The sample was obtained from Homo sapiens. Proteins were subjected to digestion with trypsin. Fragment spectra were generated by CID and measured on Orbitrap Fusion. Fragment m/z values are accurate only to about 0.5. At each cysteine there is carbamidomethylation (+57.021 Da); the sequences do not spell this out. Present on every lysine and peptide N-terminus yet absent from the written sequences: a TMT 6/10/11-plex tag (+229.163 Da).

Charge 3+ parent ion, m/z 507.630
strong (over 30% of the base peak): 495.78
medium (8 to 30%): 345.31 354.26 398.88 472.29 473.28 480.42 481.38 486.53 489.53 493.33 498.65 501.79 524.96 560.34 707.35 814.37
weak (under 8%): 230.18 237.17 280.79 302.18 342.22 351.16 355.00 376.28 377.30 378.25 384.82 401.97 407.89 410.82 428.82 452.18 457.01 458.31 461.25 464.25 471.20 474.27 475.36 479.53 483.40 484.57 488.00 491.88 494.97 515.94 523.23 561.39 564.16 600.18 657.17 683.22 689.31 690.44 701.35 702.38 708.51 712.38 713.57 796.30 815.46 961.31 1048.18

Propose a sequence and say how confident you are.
{"AVEATLM(+15.99)SPK": "99%"}

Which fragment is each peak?
y2++	237.17
y3++	280.79
b5-H2O++	342.22
y4++	354.26
y1	376.28
y1 isotope	377.30
b6-H2O++	398.88
b6++	407.89
y5++	410.82
y6-H2O++	452.18
b7-H2O++	472.29
y2	473.28
y2 isotope	474.27
b7++	481.38
p-H2O+++	501.79
b8++	524.96
y3	560.34
y4-H2O	689.31
y4-H2O isotope	690.44
b5	701.35
b5 isotope	702.38
y4	707.35
y4 isotope	708.51
b6	814.37
b6 isotope	815.46

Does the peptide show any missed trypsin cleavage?
Missed sites: 0.

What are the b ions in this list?
b5, b6, b7 and b8.

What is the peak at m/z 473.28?
m/z 473.28 is due to y2, that is, the last 2 residues (PK), charge 1+.

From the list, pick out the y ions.
y1, y2, y3, y4 and y5.